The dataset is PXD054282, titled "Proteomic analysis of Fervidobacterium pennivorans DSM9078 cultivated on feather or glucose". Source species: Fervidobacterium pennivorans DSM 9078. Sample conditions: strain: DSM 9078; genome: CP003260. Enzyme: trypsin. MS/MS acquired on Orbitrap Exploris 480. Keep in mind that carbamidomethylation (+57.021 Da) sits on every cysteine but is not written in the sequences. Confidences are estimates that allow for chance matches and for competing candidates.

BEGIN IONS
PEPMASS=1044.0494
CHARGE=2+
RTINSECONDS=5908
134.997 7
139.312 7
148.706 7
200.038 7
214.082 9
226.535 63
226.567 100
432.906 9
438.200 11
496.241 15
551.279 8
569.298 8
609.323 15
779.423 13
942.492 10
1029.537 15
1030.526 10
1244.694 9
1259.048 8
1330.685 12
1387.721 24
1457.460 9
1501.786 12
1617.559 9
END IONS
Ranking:
  ELSGSLLGSTISYGLLYDAK | 90%
Mods: none
Monoisotopic mass: 2086.0834 Da
Precursor mass error: +0.4 ppm
Protein: Uncharacterized protein (Ferpe_0022, H9U9J2)
Residues: 438-457
Observed mass: 2086.084 Da
Stretches of unproven order: E1-L7, S9-I11, G14-L15, Y17-K20
Matched peaks: 496.241 = y4; 609.323 = y5; 779.423 = y7; 942.492 = y8; 1029.537 = y9; 1330.685 = y12; 1387.721 = y13; 569.298 = b6-H2O